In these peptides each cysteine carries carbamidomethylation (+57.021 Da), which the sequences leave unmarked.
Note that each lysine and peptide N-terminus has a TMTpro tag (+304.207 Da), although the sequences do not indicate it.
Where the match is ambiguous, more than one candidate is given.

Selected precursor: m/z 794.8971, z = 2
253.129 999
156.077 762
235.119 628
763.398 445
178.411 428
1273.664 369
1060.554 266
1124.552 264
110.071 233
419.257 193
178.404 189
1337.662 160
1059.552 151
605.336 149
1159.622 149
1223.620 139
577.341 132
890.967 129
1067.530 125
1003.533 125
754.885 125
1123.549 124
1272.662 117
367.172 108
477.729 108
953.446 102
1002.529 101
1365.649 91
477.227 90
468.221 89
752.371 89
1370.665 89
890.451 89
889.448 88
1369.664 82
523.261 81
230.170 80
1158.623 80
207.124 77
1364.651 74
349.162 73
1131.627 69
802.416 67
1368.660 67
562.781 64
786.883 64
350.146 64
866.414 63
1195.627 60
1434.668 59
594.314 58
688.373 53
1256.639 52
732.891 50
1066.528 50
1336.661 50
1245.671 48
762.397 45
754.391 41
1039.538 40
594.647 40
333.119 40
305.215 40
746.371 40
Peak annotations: {"156.077": "y1 +H", "253.129": "y2 +P", "367.172": "y3 +N", "523.261": "y5 +GV", "419.257": "b1 +N", "605.336": "b2 +W", "752.371": "b3 +M[Oxidation]", "866.414": "b4 +N", "953.446": "b5 +S", "1066.528": "b6 +L", "1123.549": "b7 +G", "1336.661": "b9 +VN", "235.119": "y2-18", "349.162": "y3-18", "350.146": "y3-17", "688.373": "b3-64", "802.416": "b4-64", "889.448": "b5-64", "1002.529": "b6-64", "1059.552": "b7-64", "1158.623": "b8-64", "1272.662": "b9-64", "577.341": "a2", "110.071": "immonium H", "305.215": "tag ion", "890.451": "b5-64 13C", "1003.533": "b6-64 13C"}
Candidate peptides:
- NWM[Oxidation]NSLGVNPH [0.99]
PTMs: oxidation on M3 | Elemental formula: C63[13C]7H106N18[15N]2O20S | Mass error: +0.5 ppm | Share of listed intensity explained: 52% | Source protein: Plastin-3 (PLS3, P13797) | Position in protein: 405-415 | Species: Homo sapiens | Observed mass: 1587.780 Da | Peptide ends: one end was not made by the enzyme | Residues the ladder does not order: none

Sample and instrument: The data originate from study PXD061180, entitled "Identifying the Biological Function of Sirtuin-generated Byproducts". Sample source (organism): Homo sapiens. The sample: strain: HCT116; material: cell lysate; extract: soluble fraction after 48-58 °C heat gradient; multiplexed treatments: water control, O-acetyl-ADP-ribose, ADP-ribose, nicotinamide, NAD, AMP (1 mM each). Cleaved with trypsin. Fragmentation by HCD; spectra measured on Orbitrap Fusion Lumos.